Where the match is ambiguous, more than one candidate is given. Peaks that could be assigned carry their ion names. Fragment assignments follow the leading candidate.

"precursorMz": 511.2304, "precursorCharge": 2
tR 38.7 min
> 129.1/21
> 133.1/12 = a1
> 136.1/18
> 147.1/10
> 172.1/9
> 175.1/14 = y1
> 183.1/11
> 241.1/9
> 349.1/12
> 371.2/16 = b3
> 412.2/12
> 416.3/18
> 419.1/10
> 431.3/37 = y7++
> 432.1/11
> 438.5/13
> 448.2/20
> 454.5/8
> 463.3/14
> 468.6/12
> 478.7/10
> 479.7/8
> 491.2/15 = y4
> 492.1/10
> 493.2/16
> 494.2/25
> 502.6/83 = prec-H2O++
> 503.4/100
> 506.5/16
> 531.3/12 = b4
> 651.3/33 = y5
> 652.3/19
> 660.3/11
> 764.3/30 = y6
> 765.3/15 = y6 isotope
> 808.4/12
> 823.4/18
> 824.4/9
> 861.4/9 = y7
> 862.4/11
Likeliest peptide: C[Carbamidomethyl]PLC[Carbamidomethyl]NTTR, 99%
Modifications: carbamidomethylation on C1 and carbamidomethylation on C4; Chemical formula: C39H68N14O14S2; Calculated mass: 1020.4481 Da; Mass error: -1.8 ppm; Matched intensity: 37%; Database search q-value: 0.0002; Protein match: Beclin 1-associated autophagy-related key regulator (Atg14, Q8CDJ3); Position in protein: 43-50; Species: Mus musculus; Order not shown by the fragments: N5-T7

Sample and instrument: Species: Mus musculus. The study asks how the piRNA-guided protein MIWI2 directs de novo DNA methylation of young transposable elements in male foetal germ cells. Anti-HA affinity purifications from foetal testes of mice carrying HA-tagged SPOCD1 were compared with the same purification from wild-type testes to find SPOCD1-associated proteins, with lysates treated with benzonase. Protease for the digest: trypsin. Instrument = Orbitrap Fusion Lumos; fragmentation = HCD. MS2 resolution: low (0.5 m/z tolerance).